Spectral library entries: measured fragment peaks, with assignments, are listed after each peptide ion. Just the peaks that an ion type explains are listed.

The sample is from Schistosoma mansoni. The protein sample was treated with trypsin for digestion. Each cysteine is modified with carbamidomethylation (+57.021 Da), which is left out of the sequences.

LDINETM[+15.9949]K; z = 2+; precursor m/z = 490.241
74.06 6 imm T
84.04 10 imm E-H2O
84.08 27 imm K-NH3
86.10 100 imm L/I
87.06 7 imm N
88.04 4 imm D
102.06 9 imm E
104.05 3 imm M
129.10 28 y(1)-H2O
130.09 12 y(1)-NH3
147.11 18 y(1)
201.12 14 a(2)
229.12 4 b(2)
294.15 2 y(2)
331.20 2 y(3)-CH4SO
395.20 2 y(3)
574.28 3 y(5)-CH4SO
Conf.: 0.95

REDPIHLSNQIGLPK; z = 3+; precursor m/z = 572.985
129.10 74 y(1)-H2O
130.09 9 y(1)-NH3
147.11 25 y(1)
226.15 19 y(2)-H2O
244.17 70 y(2)
401.18 79 b(3)
414.27 10 y(4)
498.23 11 b(4)
583.32 39 a(5)
611.31 100 b(5)
680.85 6 b(12)²⁺
748.37 44 b(6)
856.49 34 y(8)
861.46 8 b(7)
969.57 21 y(9)
1062.53 6 b(9)
1190.59 30 b(10)
Conf.: 0.99